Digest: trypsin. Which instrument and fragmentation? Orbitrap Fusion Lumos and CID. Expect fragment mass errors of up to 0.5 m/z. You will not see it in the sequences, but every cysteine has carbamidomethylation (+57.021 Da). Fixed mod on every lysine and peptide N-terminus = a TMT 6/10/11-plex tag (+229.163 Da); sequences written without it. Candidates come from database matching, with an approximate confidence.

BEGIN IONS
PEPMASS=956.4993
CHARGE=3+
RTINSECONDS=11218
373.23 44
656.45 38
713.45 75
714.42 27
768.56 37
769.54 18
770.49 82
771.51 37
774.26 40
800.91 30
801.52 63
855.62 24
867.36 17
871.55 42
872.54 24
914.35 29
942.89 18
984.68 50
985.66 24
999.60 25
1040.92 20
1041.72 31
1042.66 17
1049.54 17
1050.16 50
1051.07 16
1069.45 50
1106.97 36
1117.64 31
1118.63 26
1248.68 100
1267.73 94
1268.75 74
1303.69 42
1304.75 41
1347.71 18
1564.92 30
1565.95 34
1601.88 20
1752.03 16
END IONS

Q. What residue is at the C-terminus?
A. That is arginine (R).

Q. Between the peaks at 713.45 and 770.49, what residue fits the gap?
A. The gap amounts to 57.04; the matching residue is glycine (G) at residue mass 57.02.

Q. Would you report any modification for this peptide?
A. Yes: oxidation on M17.

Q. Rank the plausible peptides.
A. LTGPGLSEGPEPSISVM(+15.99)VTGGPWPTR
Confidence in the match: 99%
Could also be: -

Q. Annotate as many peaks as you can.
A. 373.23 (y3) | 656.45 (y5) | 713.45 (y6) | 770.49 (y7) | 871.55 (y8) | 1117.64 (y10) | 1303.69 (y12) | 800.91 (y15++) | 914.35 (y17++) | 942.89 (y18++) | 768.56 (b6) | 855.62 (b7) | 984.68 (b8) | 1041.72 (b9) | 1267.73 (b11) | 1564.92 (b14) | 1049.54 (b19++) | 774.26 (b14-H2O++) | 867.36 (b16-H2O++) | 1040.92 (b19-H2O++) | 1106.97 (b21++ or y21++) | 714.42 (y6 M+1) | 769.54 (b6 M+1) | 771.51 (y7 M+1) | 872.54 (y8 M+1) | 985.66 (b8 M+1) | 1042.66 (b9 M+1) | 1118.63 (y10 M+1) | 1268.75 (b11 M+1) | 1304.75 (y12 M+1) | 1565.95 (b14 M+1)

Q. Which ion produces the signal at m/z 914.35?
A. Assignment for m/z 914.35: y17++, i.e. the last 17 residues (PEPSISVMVTGGPWPTR), charge 2+.

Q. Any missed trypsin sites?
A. It has none.

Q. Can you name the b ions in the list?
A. b6, b7, b8, b9, b11, b14 and b19.